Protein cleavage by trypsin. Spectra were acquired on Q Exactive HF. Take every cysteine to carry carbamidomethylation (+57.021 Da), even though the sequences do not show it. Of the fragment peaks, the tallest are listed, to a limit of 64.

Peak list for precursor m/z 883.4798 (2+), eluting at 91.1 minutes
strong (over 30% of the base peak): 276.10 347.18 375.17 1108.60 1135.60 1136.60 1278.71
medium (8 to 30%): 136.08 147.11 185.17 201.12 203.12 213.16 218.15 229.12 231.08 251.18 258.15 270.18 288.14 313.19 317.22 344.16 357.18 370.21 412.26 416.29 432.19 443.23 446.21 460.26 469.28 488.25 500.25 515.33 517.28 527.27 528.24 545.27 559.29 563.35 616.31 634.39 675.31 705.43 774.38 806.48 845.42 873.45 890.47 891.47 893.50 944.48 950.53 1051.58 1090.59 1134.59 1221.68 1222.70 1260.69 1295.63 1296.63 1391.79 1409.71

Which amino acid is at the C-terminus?
Residue: lysine (K).

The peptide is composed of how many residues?
A total of 19 residues.

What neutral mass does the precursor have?
Neutral mass = 2 × (m/z − 1.00728) = 1764.945 Da.

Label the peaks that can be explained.
mz,ion
147.11,y1
185.17,internal VL-CO
201.12,y2-NH3
213.16,internal VL
218.15,y2
270.18,internal VLG
276.10,b3
288.14,internal GMV
317.22,y3
347.18,a4
375.17,b4
416.29,y4
460.26,a5
488.25,b5
517.28,a6
527.27,b6-H2O
545.27,b6
563.35,y5
634.39,y6
705.43,y7
806.48,y8
873.45,b10
893.50,y9
950.53,y10
1051.58,y11
1090.59,y12-H2O
1108.60,y12
1221.68,y13
1260.69,y14-H2O
1278.71,y14
1391.79,y15

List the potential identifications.
SGMVLGLGTGSTAAFVVAK, probability 99%
Likely also present: VEQLCPFPYDLVQR (2+, m/z 882.44): b2 229.12, b3 357.18, y4 515.33, y7 890.47, y9 1134.59